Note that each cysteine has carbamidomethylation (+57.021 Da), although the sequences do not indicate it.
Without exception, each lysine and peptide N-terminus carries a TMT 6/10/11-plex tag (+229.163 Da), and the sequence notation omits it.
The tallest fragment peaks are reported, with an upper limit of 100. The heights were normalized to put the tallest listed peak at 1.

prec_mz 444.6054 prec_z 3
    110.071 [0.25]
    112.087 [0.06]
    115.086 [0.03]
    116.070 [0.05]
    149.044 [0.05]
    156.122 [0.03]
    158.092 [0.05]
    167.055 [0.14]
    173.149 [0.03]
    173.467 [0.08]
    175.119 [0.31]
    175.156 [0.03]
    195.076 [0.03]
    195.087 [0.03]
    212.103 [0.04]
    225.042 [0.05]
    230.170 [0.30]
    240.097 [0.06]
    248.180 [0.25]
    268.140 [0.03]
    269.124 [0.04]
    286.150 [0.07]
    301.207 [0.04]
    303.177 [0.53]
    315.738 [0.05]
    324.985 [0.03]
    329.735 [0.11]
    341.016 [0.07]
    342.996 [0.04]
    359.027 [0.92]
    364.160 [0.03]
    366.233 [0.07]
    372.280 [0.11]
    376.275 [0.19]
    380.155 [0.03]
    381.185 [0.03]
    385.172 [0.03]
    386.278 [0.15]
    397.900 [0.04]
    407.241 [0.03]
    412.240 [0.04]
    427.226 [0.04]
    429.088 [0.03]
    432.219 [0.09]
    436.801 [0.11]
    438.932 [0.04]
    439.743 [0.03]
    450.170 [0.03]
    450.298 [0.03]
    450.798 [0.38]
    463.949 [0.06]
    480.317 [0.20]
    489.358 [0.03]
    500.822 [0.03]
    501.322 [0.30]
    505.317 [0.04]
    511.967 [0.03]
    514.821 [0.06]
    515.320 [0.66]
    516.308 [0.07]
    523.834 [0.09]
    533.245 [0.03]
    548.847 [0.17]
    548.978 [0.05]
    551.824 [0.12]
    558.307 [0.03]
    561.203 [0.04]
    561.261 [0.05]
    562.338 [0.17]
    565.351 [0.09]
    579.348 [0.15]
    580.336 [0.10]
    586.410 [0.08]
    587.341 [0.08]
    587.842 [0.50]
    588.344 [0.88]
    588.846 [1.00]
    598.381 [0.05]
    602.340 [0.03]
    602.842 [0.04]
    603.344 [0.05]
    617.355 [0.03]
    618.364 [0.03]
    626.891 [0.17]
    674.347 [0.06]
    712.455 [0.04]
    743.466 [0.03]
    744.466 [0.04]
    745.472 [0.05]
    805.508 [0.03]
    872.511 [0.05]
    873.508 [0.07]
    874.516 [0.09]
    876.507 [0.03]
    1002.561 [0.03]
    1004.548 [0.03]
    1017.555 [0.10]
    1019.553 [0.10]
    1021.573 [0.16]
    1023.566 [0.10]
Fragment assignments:
175.119  y1
303.177  y2
432.219  y3
561.261  y4
674.347  y5
516.308  y6++
301.207  b1
329.735  b2++
386.278  b3++
450.798  b4++
515.320  b5++
579.348  b6++
158.092  y1-NH3
286.150  y2-NH3
438.932  precursor-NH3+++
112.087  Imm-R-NH3
230.170  whole tag
Ranking:
1) AKIEEQR [near certain]
Modifications: only the fixed ones; Elemental formula: C52[13C]8H104N14[15N]2O17; Monoisotopic mass: 1330.7974 Da; Precursor error: -2.3 ppm; Bond coverage: 6 of 6; Organism: Chaetomium thermophilum; Residues the ladder does not order: none

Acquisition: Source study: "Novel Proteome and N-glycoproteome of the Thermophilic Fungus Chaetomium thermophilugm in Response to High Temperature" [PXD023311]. The sample is from Thermochaetoides thermophila. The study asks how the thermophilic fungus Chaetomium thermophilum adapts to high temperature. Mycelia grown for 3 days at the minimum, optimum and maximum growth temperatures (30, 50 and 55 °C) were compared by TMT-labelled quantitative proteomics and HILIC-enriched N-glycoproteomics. Conditions of this sample: strain: CGMCC 3.17990; material: mycelium; medium: CCM medium; time: 3 days growth; temperature: 30, 50 and 55 °C mixed in one TMT set; fraction: 16. The protein sample was treated with trypsin for digestion. Note that the data were acquired on Q Exactive Plus with HCD fragmentation.